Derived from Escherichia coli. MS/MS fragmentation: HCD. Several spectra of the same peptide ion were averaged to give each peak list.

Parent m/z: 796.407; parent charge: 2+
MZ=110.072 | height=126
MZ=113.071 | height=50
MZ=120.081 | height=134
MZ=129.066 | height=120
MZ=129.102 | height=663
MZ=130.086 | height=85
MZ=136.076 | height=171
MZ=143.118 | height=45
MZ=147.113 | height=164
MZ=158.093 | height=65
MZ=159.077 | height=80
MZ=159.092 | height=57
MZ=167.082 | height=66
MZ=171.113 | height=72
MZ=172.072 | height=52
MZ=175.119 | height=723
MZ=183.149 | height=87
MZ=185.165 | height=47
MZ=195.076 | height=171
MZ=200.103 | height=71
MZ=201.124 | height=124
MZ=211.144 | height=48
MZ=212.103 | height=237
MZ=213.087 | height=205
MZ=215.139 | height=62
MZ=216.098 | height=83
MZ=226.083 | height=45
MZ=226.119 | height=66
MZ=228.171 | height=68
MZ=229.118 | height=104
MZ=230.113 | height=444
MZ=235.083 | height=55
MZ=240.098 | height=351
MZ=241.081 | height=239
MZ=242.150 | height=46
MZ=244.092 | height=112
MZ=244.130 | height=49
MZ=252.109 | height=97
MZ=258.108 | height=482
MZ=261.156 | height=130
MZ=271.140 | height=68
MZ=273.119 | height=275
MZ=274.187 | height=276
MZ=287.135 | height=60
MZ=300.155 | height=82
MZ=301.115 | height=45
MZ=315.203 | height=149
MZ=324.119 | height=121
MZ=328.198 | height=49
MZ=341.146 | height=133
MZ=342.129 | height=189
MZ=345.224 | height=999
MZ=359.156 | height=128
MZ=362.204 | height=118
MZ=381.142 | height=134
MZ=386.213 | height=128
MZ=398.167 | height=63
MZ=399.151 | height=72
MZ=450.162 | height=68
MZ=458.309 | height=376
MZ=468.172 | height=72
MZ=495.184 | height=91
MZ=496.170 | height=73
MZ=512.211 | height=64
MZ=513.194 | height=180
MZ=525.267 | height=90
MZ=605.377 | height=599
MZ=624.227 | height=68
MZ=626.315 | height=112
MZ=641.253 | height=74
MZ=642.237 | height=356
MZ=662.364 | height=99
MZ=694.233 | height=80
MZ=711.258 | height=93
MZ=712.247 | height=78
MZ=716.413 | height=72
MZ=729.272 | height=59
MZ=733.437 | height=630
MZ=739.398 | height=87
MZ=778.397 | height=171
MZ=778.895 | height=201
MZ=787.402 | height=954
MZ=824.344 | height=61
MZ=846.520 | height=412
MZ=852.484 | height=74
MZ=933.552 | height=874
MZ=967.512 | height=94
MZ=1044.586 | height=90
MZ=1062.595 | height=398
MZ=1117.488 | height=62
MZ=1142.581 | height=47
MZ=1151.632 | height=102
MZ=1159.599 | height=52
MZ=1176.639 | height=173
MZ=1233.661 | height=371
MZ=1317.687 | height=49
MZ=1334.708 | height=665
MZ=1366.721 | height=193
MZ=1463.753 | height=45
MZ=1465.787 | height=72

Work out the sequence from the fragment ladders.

With a charge of 2+, the precursor at m/z 796.407 amounts to 1590.799 Da as a neutral molecule.

y-ion series, C-terminus onward, starting at 19.018 (water plus a proton):
y1 175.119: +156.101 = R
y2 274.187: +99.068 = V
y3 345.224: +71.037 = A
y4 458.309: +113.085 = L/I
y5 605.377: +147.068 = F
y6 733.437: +128.060 = Q
y7 846.520: +113.083 = L/I
y8 933.552: +87.032 = S
y9 1062.595: +129.043 = E
y10 1176.639: +114.044 = N
y11 1233.661: +57.022 = G
y12 1334.708: +101.047 = T
y13 1463.753: +129.045 = E
From the last y ion to the intact peptide (MH+): 128.05 = Q

Reading the b ions from the N-terminus, with a proton (1.007) as the start:
b2 258.108: +257.101 = a gap (could be A + W, or E + Q, in either order)
b3 359.156: +101.048 = T

Record: peptide QETGNESLQFIAVR, matched; mass 1590.800 Da, calculated. The ladders do not distinguish L from I.

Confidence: 99%
Ion assignments:
175.119	y1
274.187	y2
345.224	y3
458.309	y4
605.377	y5
733.437	y6
846.520	y7
933.552	y8
1062.595	y9
1176.639	y10
1233.661	y11
1334.708	y12
1463.753	y13
258.108	b2
359.156	b3
158.093	y1-NH3
328.198	y3-NH3
716.413	y6-NH3
1044.586	y9-H2O
1317.687	y12-NH3
240.098	b2-H2O
241.081	b2-NH3
341.146	b3-H2O
342.129	b3-NH3
398.167	b4-H2O
399.151	b4-NH3
512.211	b5-H2O
513.194	b5-NH3
641.253	b6-H2O
642.237	b6-NH3
729.272	b7-NH3
1117.488	b10-NH3
230.113	a2
787.402	p-H2O++
143.118	int AV-CO
159.077	int TG
171.113	int AV
172.072	int GN
201.124	int SL
216.098	int NE-CO
226.083	int NE-H2O
242.150	int LQ
244.092	int NE
261.156	int FI
273.119	int TGN
301.115	int GNE
120.081	imm F